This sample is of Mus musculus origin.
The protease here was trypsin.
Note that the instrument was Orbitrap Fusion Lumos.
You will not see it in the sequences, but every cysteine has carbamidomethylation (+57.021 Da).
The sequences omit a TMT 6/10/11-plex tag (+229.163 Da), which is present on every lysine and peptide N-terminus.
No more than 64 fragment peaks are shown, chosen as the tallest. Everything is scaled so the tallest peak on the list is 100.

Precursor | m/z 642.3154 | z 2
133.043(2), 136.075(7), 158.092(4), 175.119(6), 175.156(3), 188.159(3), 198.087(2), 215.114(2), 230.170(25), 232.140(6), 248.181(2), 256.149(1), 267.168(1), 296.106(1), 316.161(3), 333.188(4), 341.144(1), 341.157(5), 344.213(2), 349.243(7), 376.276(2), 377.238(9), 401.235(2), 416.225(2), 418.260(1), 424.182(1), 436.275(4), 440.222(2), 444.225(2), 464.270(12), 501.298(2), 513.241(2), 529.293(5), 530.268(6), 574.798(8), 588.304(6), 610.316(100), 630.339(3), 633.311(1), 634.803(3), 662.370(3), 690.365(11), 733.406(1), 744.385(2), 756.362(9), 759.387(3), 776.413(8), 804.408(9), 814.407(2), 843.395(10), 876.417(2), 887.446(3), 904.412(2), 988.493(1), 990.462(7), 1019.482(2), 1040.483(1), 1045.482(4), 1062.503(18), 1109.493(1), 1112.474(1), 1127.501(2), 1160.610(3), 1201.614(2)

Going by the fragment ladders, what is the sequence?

The precursor's neutral mass is 1282.616 Da, given m/z 642.3154 and charge 2+.

From a start of water plus a proton (19.018), the y ions read from the C-terminal end:
y1 175.119: +156.101 = R
y2 232.140: +57.021 = G
y3 333.188: +101.048 = T
End of the y ladder to MH+: 950.44 = unidentified residues

The b ladder begins at 1.007 (a proton) and is read from the N-terminus:
b1 377.238: +376.231 = F with the terminal +229.16
b2 464.270: +87.032 = S
b4 690.365: +226.095 = a gap that could be E + P
b5 804.408: +114.043 = N

Between the cleavages of b 804.408 and y 333.188, by the precursor mass: 147.03 = M(+15.99)

These steps get as far as FS[226.095]NM[+15.9949]TGR, leaving the gaps open.

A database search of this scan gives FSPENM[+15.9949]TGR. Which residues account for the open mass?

The gap of 226.095 is PE, calculated 226.095.
Total: 1282.618 Da calculated, 1282.616 Da from the precursor.

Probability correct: 99%
Peak identities: y1-NH3 = 158.09, y1 = 175.12, y2-NH3 = 215.11, whole tag = 230.17, y2 = 232.14, y3-NH3 = 316.16, y3 = 333.19, internal-PEN = 341.14, a1 = 349.24, b1 = 377.24, y4-CH4SO = 416.23, a2 = 436.28, b2 = 464.27, y5-CH4SO = 530.27, precursor-CH4SO++ = 610.32, precursor-H2O++ = 633.31, a4 = 662.37, b4 = 690.37, y7-CH4SO = 756.36, a5 = 776.41, b5 = 804.41, y8-CH4SO = 843.40, b6-CH4SO = 887.45, b7-CH4SO = 988.49